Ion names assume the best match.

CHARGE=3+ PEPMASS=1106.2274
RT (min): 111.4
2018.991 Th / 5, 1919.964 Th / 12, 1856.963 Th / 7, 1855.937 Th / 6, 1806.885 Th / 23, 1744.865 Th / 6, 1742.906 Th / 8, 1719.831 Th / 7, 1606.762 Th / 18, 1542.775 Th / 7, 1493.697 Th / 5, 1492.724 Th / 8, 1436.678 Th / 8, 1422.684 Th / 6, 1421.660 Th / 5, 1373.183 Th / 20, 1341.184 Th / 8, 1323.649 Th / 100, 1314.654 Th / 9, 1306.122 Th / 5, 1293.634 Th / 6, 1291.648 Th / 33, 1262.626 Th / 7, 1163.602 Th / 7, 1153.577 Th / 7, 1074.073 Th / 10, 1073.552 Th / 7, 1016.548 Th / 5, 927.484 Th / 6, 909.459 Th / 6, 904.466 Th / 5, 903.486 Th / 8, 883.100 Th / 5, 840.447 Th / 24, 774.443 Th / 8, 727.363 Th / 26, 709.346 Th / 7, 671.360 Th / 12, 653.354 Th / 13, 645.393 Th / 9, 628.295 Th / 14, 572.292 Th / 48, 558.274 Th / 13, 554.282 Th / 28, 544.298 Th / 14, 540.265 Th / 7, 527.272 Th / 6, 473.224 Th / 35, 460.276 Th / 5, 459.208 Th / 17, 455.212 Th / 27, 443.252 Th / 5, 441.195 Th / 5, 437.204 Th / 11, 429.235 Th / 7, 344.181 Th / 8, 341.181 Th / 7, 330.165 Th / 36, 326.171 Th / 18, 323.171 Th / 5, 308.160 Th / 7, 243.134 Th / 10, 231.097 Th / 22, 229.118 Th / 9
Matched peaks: 460.276 y4 | 645.393 y6 | 774.443 y7 | 903.486 y8 | 1016.548 y9 | 1163.602 y10 | 1421.660 y12 | 1492.724 y13 | 1606.762 y14 | 1719.831 y15 | 1806.885 y16 | 1919.964 y17 | 1153.577 y21(2+) | 1323.649 y25(2+) | 1373.183 y26(2+) | 243.134 b2 | 344.181 b3 | 473.224 b4 | 572.292 b5 | 671.360 b6 | 1493.697 b28(2+) | 443.252 y4-NH3 | 1314.654 y25-H2O(2+) | 326.171 b3-H2O | 455.212 b4-H2O | 554.282 b5-H2O | 653.354 b6-H2O | 544.298 a5 | 229.118 int(EV) | 231.097 int(TE) | 330.165 int(TEV) | 341.181 int(VPGS) | 429.235 int(TEVV)
Leading candidate: EITEVVPGSVSAEVISLNAEEM[Oxidation]IEEGKELAK
P(correct): 99%
Competing matches: nothing close
PTMs: oxidation on M22 | Theoretical neutral mass: 3315.6643 Da | Precursor mass error: -1.2 ppm | Share of listed intensity explained: 65% | Backbone bonds with an ion: 19 of 30 | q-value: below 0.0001 | Measured neutral mass: 3315.660 Da | Residues the ladder does not order: E1-I2, P7-V10, S11-V14, G26-K27, L29-K31

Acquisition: Sample source (organism): Bacillus atrophaeus ATCC 9372. Sample details: strain: ATCC 9372; material: spores; extract: SDS-PAGE single band, trypsin digest. The digestion used trypsin. What were the spectra measured on? Q Exactive HF.